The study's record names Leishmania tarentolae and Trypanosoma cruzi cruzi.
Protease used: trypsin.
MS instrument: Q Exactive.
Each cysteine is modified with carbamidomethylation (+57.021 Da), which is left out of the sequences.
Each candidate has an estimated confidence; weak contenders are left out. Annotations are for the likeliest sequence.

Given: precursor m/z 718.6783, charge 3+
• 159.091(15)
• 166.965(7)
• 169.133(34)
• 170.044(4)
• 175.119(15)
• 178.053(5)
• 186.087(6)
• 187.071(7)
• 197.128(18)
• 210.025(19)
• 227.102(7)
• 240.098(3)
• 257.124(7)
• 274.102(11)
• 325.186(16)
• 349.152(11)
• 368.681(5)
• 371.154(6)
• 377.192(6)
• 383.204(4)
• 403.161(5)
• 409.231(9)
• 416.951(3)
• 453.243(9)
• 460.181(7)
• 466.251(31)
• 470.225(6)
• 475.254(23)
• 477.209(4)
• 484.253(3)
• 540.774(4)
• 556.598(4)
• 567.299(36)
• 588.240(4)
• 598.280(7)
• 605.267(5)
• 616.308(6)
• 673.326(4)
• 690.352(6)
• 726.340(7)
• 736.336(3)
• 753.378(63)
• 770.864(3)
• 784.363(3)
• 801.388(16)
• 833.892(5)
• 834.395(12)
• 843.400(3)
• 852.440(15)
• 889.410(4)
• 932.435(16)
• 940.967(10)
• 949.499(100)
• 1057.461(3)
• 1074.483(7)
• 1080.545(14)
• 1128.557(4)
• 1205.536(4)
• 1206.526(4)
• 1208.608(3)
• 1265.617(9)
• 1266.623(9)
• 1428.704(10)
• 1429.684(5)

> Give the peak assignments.
949.50 is y8, 753.38 is y6, 567.30 is y5, 169.13 is internal PV-CO, 466.25 is y4, 475.25 is y8^2, 197.13 is internal PV, 325.19 is internal PVQ, 159.09 is immonium W, 175.12 is y1, 852.44 is y7, 1080.55 is y9, 834.40 is y14-NH3^2, 274.10 is b3, 349.15 is internal QYG, 940.97 is y16^2, 453.24 is internal PVQQ, 1266.62 is y11 13C, 1265.62 is y11, 409.23 is y3, 1074.48 is b10, 726.34 is b7, 187.07 is internal GE, 598.28 is b6, 257.12 is internal QQ, 227.10 is internal EP, 470.23 is b5, 186.09 is internal GQ, 377.19 is y6^2, 616.31 is internal PVQQY, 371.15 is b4, 833.89 is y14-H2O^2, 368.68 is y6-NH3^2, 477.21 is internal QQYG, 673.33 is internal PVQQYG, 383.20 is internal PVW, 889.41 is b8, 540.77 is y9^2, 1205.54 is b11, 484.25 is internal PVWT, 1208.61 is y10, 1057.46 is b10-NH3

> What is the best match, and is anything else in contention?
SGEPVQQYGQMPVWTGPHR 99%

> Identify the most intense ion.
At m/z 949.499: y8, corresponding to the last 8 residues (PVWTGPHR), charge 1+.

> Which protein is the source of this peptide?
Chromosome passenger complex (CPC) protein INCENP N terminal (C3747_1g165, A0A2V2XMJ4, Trypanosoma cruzi), residues 415 to 433; the same sequence is also encoded elsewhere (other genes: 1).

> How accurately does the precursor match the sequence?
The expected m/z is 718.6777, making the error +0.8 ppm.

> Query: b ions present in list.
b3, b4, b5, b6, b7, b8, b10 and b11.